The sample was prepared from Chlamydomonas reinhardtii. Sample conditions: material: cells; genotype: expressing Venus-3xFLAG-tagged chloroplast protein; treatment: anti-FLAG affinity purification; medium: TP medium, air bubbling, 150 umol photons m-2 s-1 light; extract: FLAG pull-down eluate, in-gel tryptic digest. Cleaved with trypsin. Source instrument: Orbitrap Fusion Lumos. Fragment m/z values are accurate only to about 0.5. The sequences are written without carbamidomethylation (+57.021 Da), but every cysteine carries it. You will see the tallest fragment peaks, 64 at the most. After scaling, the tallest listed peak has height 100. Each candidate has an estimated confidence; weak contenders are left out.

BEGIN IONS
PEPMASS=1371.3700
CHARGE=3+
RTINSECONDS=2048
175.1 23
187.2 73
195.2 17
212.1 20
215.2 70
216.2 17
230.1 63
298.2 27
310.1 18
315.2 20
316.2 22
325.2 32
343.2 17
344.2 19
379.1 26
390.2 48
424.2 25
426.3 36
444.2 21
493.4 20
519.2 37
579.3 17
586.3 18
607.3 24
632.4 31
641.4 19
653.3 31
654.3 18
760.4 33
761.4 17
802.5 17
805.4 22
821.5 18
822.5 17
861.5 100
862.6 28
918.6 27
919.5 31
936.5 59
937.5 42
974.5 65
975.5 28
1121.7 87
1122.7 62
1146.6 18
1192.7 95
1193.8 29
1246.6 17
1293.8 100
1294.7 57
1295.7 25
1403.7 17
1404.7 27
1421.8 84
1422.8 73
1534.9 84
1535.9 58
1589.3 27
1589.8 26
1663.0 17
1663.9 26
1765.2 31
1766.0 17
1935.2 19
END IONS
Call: TLTQYSKNPLVNNDFENAEGLTKLQTAFLTQIESQR
Match confidence: 99%
Lower-ranked matches: nothing close
PTMs: none; Formula: C180H287N49O61; Calculated mass: 4111.0862 Da; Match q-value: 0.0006; Precursor neutral mass: 4111.088 Da
Interpreted peaks: y1+ = 175.1, a2+ = 187.2, b2+ = 215.2, b3-H2O+ = 298.2, b3+ = 316.2, y3+ = 390.2, b4-H2O+ = 426.3, b4+ = 444.2, y4+ = 519.2, b5+ = 607.3, y5+ = 632.4, y6+ = 760.4, y6+ iso1 = 761.4, b7-NH3+ = 805.4, y7+ = 861.5, y7+ iso1 = 862.6, b8-H2O+ or y24+++ = 918.6, b8-NH3+ = 919.5, b8+ = 936.5, b8+ iso1 = 937.5, y8+ = 974.5, y8+ iso1 = 975.5, y9+ = 1121.7, y9+ iso1 = 1122.7, b10+ = 1146.6, y10+ = 1192.7, y10+ iso1 = 1193.8, y11+ = 1293.8, y11+ iso1 = 1294.7, y12-H2O+ = 1403.7, y12-NH3+ = 1404.7, y12+ = 1421.8, y12+ iso1 = 1422.8, y13+ = 1534.9, y13+ iso1 = 1535.9, y28++ = 1589.3, y14+ = 1663.0